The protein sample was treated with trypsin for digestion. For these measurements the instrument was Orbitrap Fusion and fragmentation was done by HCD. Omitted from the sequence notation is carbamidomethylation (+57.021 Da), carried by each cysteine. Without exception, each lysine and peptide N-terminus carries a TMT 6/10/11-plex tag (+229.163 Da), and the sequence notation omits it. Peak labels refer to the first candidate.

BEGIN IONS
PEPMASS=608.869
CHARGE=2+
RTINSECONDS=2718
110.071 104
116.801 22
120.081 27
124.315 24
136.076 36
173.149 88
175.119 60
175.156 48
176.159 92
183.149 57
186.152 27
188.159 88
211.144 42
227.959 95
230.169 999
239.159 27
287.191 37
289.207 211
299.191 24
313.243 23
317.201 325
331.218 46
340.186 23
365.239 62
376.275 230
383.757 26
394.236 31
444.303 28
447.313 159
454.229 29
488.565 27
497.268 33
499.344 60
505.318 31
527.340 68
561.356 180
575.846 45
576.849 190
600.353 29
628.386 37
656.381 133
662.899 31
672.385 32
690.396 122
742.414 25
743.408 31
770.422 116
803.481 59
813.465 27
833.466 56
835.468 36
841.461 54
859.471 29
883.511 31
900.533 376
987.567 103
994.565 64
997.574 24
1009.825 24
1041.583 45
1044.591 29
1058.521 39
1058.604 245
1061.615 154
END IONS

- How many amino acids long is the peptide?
  7 residues long.

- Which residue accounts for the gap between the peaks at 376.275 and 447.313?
  Delta = 71.038; match: alanine (A) (residue mass 71.037).

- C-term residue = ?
  Lysine, K.

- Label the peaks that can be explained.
  230.169 intact tag
289.207 a1
317.201 b1
340.186 PLE internal
376.275 y1
447.313 y2
454.229 PLEN internal
499.344 a3
527.340 b3
561.356 y3
600.353 precursor-NH3++
628.386 a4
656.381 b4
672.385 y4-H2O
690.396 y4
770.422 b5
803.481 y5
813.465 a6
841.461 b6
883.511 y6-NH3
900.533 y6

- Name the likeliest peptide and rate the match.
  SPLENAK
Confidence: near certain, 99%

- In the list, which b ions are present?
  b1, b3, b4, b5 and b6.

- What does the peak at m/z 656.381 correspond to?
  Assignment for m/z 656.381: b4, i.e. the first 4 residues (SPLE), charge 1+.

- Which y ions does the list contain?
  y1, y2, y3, y4, y5 and y6.

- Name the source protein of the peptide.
  116 kDa U5 small nuclear ribonucleoprotein component (Dmel\CG4849, Q9VAX8), residues 443 to 449 (shared; other genes: 1).